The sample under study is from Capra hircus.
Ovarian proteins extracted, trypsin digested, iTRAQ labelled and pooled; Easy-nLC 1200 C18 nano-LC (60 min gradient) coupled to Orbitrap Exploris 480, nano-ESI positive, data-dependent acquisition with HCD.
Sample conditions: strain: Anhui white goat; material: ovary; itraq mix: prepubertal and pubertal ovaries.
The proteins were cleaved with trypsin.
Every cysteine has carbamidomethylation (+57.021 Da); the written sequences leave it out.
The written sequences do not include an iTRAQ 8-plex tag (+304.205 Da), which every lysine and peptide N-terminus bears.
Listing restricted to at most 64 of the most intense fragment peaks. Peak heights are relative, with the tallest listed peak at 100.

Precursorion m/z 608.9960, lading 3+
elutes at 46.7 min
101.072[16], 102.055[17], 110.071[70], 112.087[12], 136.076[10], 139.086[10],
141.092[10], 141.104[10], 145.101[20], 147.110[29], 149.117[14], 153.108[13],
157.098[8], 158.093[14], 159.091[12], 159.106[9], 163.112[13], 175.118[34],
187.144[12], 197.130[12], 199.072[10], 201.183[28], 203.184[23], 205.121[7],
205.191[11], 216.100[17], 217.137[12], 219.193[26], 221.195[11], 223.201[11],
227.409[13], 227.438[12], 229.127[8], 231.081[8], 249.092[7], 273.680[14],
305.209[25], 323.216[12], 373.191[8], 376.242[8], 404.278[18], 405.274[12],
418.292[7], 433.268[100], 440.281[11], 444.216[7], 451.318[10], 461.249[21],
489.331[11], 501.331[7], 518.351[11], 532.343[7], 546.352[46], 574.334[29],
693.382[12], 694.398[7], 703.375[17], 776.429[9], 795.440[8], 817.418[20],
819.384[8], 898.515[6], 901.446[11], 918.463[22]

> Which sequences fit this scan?
* QLM[+15.9949]TLTNELSQAR (confidence 99%)

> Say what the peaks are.
433.268 b1, 546.352 b2, 175.118 y1, 574.334 y5, 918.463 y8, 461.249 y4, 817.418 y7, 102.055 immonium E, 703.375 y6, 101.072 immonium Q, 158.093 y1-NH3, 405.274 a1, 693.382 b3, 112.087 immonium R-NH3, 518.351 a2, 901.446 y8-NH3, 776.429 b4-H2O, 229.127 y2-NH3, 444.216 y4-NH3

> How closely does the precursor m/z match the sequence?
A theoretical m/z of 608.9979 puts the error at -3.1 ppm.